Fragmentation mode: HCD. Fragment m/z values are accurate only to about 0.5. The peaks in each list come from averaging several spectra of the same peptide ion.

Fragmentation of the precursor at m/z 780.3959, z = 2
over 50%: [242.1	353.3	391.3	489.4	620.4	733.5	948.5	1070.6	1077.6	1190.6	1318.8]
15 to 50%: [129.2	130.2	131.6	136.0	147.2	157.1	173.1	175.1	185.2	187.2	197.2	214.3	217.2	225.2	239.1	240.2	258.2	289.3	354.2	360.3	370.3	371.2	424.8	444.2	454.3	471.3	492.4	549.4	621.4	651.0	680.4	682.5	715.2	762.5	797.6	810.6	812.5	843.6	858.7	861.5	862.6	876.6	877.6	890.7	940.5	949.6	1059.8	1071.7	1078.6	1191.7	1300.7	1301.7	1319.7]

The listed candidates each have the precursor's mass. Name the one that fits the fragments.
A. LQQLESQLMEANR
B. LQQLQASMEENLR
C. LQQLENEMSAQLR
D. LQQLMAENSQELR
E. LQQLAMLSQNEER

The answer is A, LQQLESQLMEANR. Totals of matched b and y ions: 15 for A, 8 for B, 8 for C, 6 for D and 7 for E.

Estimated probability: 0.99
Peaks accounted for: 948.5 = y8; 1077.6 = y9; 242.1 = b2; 1190.6 = y10; 1318.8 = y11; 733.5 = y6; 620.4 = y5; 489.4 = y4; 353.3 = b3-NH3; 370.3 = b3; 175.1 = y1; 940.5 = b8; 1319.7 = y11 isotope; 360.3 = y3; 1078.6 = y9 isotope; 861.5 = y7; 289.3 = y2; 1191.7 = y10 isotope; 157.1 = y1-H2O; 682.5 = b6-NH3; 225.2 = b2-NH3; 471.3 = y4-H2O; 1301.7 = y11-NH3; 1300.7 = y11-H2O; 949.6 = y8 isotope; 214.3 = a2; 621.4 = y5 isotope; 862.6 = y7 isotope; 810.6 = b7-NH3